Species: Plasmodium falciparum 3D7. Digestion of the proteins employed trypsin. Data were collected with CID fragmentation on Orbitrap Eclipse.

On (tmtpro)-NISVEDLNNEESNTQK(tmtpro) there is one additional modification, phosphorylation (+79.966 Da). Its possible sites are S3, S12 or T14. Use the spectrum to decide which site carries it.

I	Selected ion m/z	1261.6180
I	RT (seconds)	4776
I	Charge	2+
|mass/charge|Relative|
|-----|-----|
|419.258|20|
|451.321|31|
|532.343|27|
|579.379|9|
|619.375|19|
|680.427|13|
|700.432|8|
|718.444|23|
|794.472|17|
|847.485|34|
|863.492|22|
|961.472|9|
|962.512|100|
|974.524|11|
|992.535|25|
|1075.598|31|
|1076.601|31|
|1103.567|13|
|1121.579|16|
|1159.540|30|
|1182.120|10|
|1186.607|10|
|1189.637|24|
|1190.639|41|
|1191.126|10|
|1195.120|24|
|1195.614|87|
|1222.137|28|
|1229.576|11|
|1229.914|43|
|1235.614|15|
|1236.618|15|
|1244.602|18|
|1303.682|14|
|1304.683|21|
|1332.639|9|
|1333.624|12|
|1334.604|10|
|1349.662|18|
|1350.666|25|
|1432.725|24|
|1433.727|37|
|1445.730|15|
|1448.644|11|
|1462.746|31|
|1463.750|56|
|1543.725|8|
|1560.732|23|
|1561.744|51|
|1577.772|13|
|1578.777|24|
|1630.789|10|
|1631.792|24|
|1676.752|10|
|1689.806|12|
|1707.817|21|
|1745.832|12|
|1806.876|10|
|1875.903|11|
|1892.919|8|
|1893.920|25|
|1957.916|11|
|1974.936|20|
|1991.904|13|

Looking at y3 at 680.427 and y4 at 794.472, the match is with S12, not with T14. b5 at 847.485, b6 at 962.512 and b7 at 1075.598 can be matched with the modification on S12, but not with it on S3. Localized to S12: (tmtpro)-NISVEDLNNEES(ph)NTQK(tmtpro).

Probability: 0.99
Peaks accounted for: 451.321: y1 | 579.379: y2 | 680.427: y3 | 794.472: y4 | 961.472: y5 | 1560.732: y10 | 419.258: b1 | 532.343: b2 | 619.375: b3 | 718.444: b4 | 847.485: b5 | 962.512: b6 | 1075.598: b7 | 1189.637: b8 | 1303.682: b9 | 1432.725: b10 | 863.492: y5-H3PO4 | 992.535: y6-H3PO4 | 1121.579: y7-H3PO4 | 1235.614: y8-H3PO4 | 1349.662: y9-H3PO4 | 1462.746: y10-H3PO4 | 1577.772: y11-H3PO4 | 1892.919: y14-H3PO4 | 700.432: b4-H2O | 1630.789: b12-H3PO4 | 1076.601: b7 13C | 1236.618: y8-H3PO4 13C | 1304.683: b9 13C | 1350.666: y9-H3PO4 13C | 1433.727: b10 13C | 1578.777: y11-H3PO4 13C